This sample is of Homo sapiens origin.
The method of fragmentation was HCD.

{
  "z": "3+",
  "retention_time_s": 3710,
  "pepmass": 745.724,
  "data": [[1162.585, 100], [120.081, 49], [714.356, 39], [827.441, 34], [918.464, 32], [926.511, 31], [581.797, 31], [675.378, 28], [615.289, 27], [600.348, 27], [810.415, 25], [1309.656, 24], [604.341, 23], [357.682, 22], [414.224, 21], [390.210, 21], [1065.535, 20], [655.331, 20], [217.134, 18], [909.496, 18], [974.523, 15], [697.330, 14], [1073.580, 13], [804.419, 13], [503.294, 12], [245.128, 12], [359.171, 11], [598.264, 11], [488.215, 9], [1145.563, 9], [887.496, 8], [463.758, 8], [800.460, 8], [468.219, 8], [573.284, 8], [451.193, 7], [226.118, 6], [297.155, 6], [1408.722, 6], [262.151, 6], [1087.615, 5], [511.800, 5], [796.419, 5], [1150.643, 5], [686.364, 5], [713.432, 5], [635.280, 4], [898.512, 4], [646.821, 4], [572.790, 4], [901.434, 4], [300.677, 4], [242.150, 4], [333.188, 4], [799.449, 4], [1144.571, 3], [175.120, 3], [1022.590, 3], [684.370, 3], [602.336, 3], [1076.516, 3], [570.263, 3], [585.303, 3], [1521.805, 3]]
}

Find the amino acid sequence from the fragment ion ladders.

Precursor (3+) at m/z 745.724: neutral mass 2234.150 Da.

Reading from the C-terminal end, the y series starts at water plus a proton (19.018):
y1 175.120: +156.102 = R
y2 262.151: +87.031 = S
y3 333.188: +71.037 = A
y4 390.210: +57.022 = G
y5 503.294: +113.084 = L/I
y6 604.341: +101.047 = T
y7 675.378: +71.037 = A
y8 804.419: +129.041 = E
y9 918.464: +114.045 = N
y10 1065.535: +147.071 = F
y11 1162.585: +97.050 = P
y12 1309.656: +147.071 = F
y13 1408.722: +99.066 = V
y14 1521.805: +113.083 = L/I
Between the last y ion and the whole peptide (MH+): 713.35 = a stretch of undetermined residues

b ions read from the N-terminal end; the starting point is a proton (1.007):
b2 226.118: +225.111 = a gap, perhaps P + Q
b3 297.155: +71.037 = A
b5 468.219: +171.064 = a gap, perhaps G + N
b6 615.289: +147.070 = F
b7 714.356: +99.067 = V
b8 827.441: +113.085 = L/I
b9 926.511: +99.070 = V
b10 1073.580: +147.069 = F

Combined: [gap 225.111]A[gap 171.064]FVLVFPFNEATLGASR. These steps give only the mass of each gap. Each L may be isoleucine.

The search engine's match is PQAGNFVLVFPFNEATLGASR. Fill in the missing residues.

The gap of 225.111 is PQ, calculated 225.111.
The gap of 171.064 is GN, calculated 171.064.
Total: 2234.148 Da calculated, 2234.150 Da from the precursor.

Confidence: secure
Peaks accounted for:
F immonium: 120.08
y1+: 175.12
internal-FP-CO: 217.13
b2+: 226.12
internal-LGA: 242.15
internal-FP: 245.13
y2+: 262.15
b3+: 297.16
y3+: 333.19
internal-PFN: 359.17
y4+: 390.21
b5-NH3+: 451.19
b5+: 468.22
internal-PFNE: 488.22
y5+: 503.29
y11-H2O++: 572.79
y11-NH3++: 573.28
y11++: 581.80
b6-NH3+: 598.26
y6+: 604.34
b6+: 615.29
y12-NH3++: 646.82
y12++: 655.33
y7+: 675.38
a7+: 686.36
b7-NH3+: 697.33
b7+: 714.36
a8+: 799.45
y8+: 804.42
b8-NH3+: 810.42
b8+: 827.44
a9+: 898.51
y9-NH3+: 901.43
y9+: 918.46
b9+: 926.51
y10+: 1065.54
b10+: 1073.58
y11-H2O+: 1144.57
y11-NH3+: 1145.56
y11+: 1162.59
y12+: 1309.66
y13+: 1408.72
y14+: 1521.81